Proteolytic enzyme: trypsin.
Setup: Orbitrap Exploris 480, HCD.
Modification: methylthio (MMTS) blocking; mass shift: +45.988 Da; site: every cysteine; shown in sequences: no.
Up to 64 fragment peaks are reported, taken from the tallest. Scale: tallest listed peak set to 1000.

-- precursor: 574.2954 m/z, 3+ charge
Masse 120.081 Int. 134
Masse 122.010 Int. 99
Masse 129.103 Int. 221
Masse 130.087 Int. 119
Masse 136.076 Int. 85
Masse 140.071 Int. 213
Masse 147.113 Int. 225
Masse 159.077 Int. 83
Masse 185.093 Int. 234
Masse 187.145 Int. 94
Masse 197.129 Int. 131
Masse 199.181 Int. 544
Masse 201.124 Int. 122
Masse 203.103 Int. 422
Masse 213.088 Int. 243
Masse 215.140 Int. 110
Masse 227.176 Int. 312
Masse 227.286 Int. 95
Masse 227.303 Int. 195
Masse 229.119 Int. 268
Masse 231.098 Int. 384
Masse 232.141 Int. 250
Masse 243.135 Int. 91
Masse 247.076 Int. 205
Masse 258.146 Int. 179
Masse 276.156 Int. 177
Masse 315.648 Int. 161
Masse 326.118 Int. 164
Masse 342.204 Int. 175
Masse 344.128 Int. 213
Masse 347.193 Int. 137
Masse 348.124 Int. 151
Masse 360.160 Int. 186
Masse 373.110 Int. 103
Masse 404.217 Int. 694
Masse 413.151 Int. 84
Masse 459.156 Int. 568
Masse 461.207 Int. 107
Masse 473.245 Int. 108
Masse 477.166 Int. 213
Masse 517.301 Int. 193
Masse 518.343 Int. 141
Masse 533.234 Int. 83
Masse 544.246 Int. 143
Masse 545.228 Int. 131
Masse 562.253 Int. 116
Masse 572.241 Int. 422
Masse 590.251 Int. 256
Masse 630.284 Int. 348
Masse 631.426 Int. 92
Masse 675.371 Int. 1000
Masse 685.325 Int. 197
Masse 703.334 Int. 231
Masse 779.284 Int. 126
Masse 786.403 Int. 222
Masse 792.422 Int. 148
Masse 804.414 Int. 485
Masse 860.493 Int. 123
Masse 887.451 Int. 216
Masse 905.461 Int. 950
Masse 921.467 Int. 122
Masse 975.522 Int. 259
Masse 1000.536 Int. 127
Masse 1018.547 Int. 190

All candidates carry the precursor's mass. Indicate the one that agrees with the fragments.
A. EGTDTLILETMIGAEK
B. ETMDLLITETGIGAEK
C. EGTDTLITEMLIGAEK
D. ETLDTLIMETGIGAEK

B, sequence ETMDLLITETGIGAEK. b and y ions matched to peaks: 5 for A, 13 for B, 5 for C and 8 for D.

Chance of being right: 99%
Labelled peaks:
y1 147.11
y2 276.16
y3 347.19
y4 404.22
y5 517.30
y7 675.37
y8 804.41
y9 905.46
y10 1018.55
b2 231.10
b4 477.17
b5 590.25
b6 703.33
y1-H2O 129.10
y1-NH3 130.09
y2-H2O 258.15
y8-H2O 786.40
y9-H2O 887.45
y10-H2O 1000.54
b2-H2O 213.09
b3-H2O 344.13
b4-H2O 459.16
b5-H2O 572.24
b6-H2O 685.33
a2 203.10
a5 562.25
internal TG 159.08
internal IT-CO 187.15
internal IT-H2O 197.13
internal LL-CO 199.18
internal DL-CO 201.12
internal IT 215.14
internal LL 227.18
internal DL 229.12
internal MD 247.08
internal DLL 342.20
internal TMD 348.12
internal MDL 360.16
internal TMDL 461.21
internal MDLL 473.25